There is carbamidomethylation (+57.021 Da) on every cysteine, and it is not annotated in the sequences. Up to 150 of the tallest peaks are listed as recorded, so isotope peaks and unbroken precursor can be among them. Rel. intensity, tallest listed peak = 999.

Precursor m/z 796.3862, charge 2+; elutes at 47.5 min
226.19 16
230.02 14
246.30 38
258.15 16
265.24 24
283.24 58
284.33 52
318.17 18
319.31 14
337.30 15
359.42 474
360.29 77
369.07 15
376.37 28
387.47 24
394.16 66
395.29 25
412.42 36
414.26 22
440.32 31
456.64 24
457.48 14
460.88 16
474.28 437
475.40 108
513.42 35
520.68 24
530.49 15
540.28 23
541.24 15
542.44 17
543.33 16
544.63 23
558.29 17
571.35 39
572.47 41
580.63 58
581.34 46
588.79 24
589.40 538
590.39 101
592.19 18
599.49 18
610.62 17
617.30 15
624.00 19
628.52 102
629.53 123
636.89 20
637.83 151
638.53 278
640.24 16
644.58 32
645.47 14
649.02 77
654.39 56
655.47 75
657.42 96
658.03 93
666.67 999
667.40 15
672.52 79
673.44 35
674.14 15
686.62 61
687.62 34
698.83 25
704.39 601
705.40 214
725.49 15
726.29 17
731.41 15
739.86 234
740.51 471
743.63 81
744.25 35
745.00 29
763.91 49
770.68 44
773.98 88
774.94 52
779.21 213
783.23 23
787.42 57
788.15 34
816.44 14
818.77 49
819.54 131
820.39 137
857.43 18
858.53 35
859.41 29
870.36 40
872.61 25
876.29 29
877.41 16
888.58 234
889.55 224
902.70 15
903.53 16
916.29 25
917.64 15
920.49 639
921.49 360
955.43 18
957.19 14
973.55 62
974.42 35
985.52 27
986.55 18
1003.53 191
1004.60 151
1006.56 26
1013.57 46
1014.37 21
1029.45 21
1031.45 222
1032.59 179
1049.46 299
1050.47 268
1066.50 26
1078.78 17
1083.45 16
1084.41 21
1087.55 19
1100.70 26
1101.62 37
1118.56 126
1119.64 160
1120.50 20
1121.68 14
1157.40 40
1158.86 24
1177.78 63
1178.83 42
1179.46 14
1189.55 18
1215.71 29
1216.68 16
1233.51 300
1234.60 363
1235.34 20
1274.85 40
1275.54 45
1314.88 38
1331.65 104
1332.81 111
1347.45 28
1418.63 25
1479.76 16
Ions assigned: 246.30 (y2 +AR); 359.42 (y3 +I); 474.28 (y4 +D); 589.40 (y5 +D); 704.39 (y6 +D); 819.54 (y7 +D); 920.49 (y8 +T); 1049.46 (y9 +E); 637.83 (y11²⁺ +PK); 1331.65 (y12 +G); 666.67 (y12²⁺); 739.86 (y13²⁺ +F); 672.52 (b6); 888.58 (b8 +TD); 1003.53 (b9 +D); 1118.56 (b10 +D); 1233.51 (b11 +D); 571.35 (y5-H2O); 1031.45 (y9-H2O); 657.42 (y12-H2O²⁺); 654.39 (b6-H2O); 655.47 (b6-NH3); 985.52 (b9-H2O); 1101.62 (b10-NH3); 787.42 (prec-H2O²⁺); 360.29 (y3 M+1); 475.40 (y4 M+1); 590.39 (y5 M+1); 673.44 (b6 M+1); 705.40 (y6 M+1); 921.49 (y8 M+1); 1004.60 (b9 M+1); 1032.59 (y9-H2O M+1)
Interpretation: IFGPKETDDDDIAR
P(correct): 0.99
Other candidates: -
Matched intensity: 57%; Protein: BON domain-containing protein (E0H31_09495, A0A8G2J230); Protein positions: 70-83; Neutral mass: 1590.758 Da; Order not shown by the fragments: P4-K5, A13-R14

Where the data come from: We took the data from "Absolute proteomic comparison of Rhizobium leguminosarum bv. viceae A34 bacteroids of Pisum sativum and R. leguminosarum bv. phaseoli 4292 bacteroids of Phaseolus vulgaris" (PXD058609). Experimental condition: material: root nodule bacteroids. Peptides were generated by digestion with trypsin. Setup: LTQ Orbitrap, CID. Fragment masses are of low resolution, good to about 0.5 m/z.